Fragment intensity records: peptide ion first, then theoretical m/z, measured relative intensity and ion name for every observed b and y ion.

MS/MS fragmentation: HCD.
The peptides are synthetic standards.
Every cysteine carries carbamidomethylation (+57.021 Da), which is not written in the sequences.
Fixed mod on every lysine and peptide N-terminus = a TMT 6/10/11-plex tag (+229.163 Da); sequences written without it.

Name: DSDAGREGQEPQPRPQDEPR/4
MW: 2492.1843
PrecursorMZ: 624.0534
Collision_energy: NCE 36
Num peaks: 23
175.119 111 y1
272.172 999 y2
345.197 28 b1
401.214 194 y3
416.212 55 b6^2+
480.733 28 b7^2+
497.757 28 y8^2+
547.256 500 b3
573.273 55 b9^2+
584.954 83 b14^3+
610.313 389 y10^2+
618.293 55 b4
637.794 444 b10^2+
649.652 472 y17^3+
674.834 28 y11^2+
675.315 28 b5
698.333 749 b17^3+
717.005 55 y19^3+
741.353 888 y6
750.350 111 b12^2+
767.374 55 y13^2+
773.698 55 b19^3+
831.895 83 y14^2+

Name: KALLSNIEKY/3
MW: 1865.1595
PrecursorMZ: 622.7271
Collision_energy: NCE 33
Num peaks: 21
182.081 270 y1
294.218 130 b1^2+
329.736 310 b2^2+
386.278 859 b3^2+
442.820 809 b4^2+
486.336 529 b5^2+
539.339 420 y2
543.358 999 b6^2+
587.428 60 b1
599.900 470 b7^2+
664.421 420 b8^2+
668.382 729 y3
771.549 110 b3
781.466 270 y4
884.633 60 b4
895.509 170 y5
982.541 380 y6
1085.708 70 b6
1095.625 140 y7
1208.709 40 y8
1279.746 40 y9

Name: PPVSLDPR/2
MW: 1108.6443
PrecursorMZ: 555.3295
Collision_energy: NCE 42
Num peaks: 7
175.119 330 y1
272.172 999 y2
327.223 20 b1
523.344 30 b3
610.376 40 b4
723.460 20 b5
838.487 90 b6

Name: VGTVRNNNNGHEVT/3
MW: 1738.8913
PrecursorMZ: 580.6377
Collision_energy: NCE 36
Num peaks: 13
110.071 350 imm(H)
120.066 30 y1
219.134 30 y2
329.239 10 b1
371.742 20 b5^2+
485.785 10 b7^2+
487.308 20 b3
542.807 80 b8^2+
599.828 140 b9^2+
628.339 999 b10^2+
696.868 280 b11^2+
761.390 110 b12^2+
1255.670 20 b10

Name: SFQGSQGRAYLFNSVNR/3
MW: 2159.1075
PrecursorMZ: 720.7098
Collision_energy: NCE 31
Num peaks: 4
175.119 999 y1
736.374 500 y6
886.950 500 b14^2+
993.505 500 b16^2+

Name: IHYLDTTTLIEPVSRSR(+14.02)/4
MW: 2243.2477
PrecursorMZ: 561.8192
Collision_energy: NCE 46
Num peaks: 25
189.135 100 y1
240.660 190 b2^2+
260.154 10 y4^2+
276.167 40 y2
322.192 110 b3^2+
343.254 689 b1
358.214 370 y6^2+
378.734 20 b4^2+
422.735 60 y7^2+
436.247 120 b5^2+
479.277 70 y8^2+
480.313 999 b2
519.300 40 y4
535.819 50 y9^2+
586.343 50 y10^2+
618.368 10 y5
636.867 20 y11^2+
643.377 120 b3
687.391 30 y12^2+
715.421 70 y6
744.904 10 y13^2+
756.461 10 b4
844.464 30 y7
871.488 20 b5
957.548 10 y8

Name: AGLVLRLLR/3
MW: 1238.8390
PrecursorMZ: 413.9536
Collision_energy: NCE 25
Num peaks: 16
175.119 569 y1
201.147 20 y3^2+
279.198 40 y4^2+
288.203 110 y2
301.207 40 b1
335.740 50 y5^2+
358.229 180 b2
385.274 40 y6^2+
401.287 330 y3
420.287 350 b6^2+
470.327 140 y8^2+
471.313 999 b3
476.829 250 b7^2+
533.371 839 b8^2+
570.381 649 b4
683.465 70 b5

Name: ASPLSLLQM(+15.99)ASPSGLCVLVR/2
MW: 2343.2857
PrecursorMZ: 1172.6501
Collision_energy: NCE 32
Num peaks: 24
175.119 440 y1
274.187 70 y2
301.207 509 b1
387.271 110 y3
388.239 999 b2
486.340 60 y4
598.376 370 b4
646.370 140 y5
685.408 500 b5
798.492 539 b6
816.476 90 y7
903.508 90 y8
911.576 639 b7
979.034 80 y18^2+
1000.561 699 y9
1039.635 490 b8
1087.593 450 y10
1158.630 320 y11
1186.670 160 b9
1257.707 160 b10
1305.665 110 y12
1344.740 210 b11
1433.724 100 y13
1546.808 90 y14

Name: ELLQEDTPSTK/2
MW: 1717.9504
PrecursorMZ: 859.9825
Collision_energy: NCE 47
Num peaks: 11
359.213 999 b1
376.276 140 y1
472.297 440 b2
477.323 70 y2
564.355 40 y3
585.381 150 b3
661.408 110 y4
713.440 50 b4
762.456 20 y5
842.482 20 b5
957.509 40 b6